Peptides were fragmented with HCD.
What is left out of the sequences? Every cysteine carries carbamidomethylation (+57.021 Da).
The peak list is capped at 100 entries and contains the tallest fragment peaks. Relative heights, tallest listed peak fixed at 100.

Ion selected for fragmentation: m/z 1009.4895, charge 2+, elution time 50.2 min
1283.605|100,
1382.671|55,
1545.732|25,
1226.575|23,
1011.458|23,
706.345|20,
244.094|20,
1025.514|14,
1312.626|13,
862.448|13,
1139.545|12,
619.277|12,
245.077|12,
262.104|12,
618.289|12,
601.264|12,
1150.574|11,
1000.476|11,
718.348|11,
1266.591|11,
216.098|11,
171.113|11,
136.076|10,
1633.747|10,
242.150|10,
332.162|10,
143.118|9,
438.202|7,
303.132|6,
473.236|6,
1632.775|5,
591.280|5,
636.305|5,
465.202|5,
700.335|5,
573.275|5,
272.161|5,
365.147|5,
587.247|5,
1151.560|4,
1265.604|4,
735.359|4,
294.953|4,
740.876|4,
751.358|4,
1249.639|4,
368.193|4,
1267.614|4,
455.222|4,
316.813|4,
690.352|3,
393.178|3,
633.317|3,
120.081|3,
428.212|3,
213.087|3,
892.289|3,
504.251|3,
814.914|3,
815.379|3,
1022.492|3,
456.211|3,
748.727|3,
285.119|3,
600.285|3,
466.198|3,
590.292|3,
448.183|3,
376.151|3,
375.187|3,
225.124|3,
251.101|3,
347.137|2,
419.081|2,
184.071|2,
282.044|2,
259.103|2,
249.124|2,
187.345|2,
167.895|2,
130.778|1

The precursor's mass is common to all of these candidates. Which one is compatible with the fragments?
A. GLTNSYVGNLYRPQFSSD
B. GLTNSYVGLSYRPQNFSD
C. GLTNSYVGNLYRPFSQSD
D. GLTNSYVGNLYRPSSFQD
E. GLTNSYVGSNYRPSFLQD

GLTNSYVGSNYRPSFLQD (E).

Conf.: confident, 99%
Peak annotations:
1283.61  y11
1382.67  y12
1545.73  y13
1226.58  y10
706.35  y6
244.09  y2-H2O
1025.51  y8
1312.63  b12
862.45  y7
1139.55  y9
619.28  b6-NH3
245.08  y2-NH3
262.10  y2
618.29  b6-H2O
1000.48  parent-H2O²⁺
718.35  b7-NH3
1266.59  y11-NH3
216.10  int. TN
171.11  b2
136.08  Y immonium
242.15  int. LQ
332.16  int. PSF
143.12  a2
303.13  int. TNS
473.24  b5
1632.78  y14
591.28  y5-H2O
636.31  b6
272.16  b3
365.15  int. NSY
1265.60  y11-H2O
735.36  b7
368.19  b4-H2O
455.22  b5-H2O
120.08  F immonium
504.25  y4-H2O
456.21  b5-NH3
285.12  int. TNS-H2O
375.19  y3
251.10  int. SY
347.14  int. NSY-H2O
259.10  int. GSN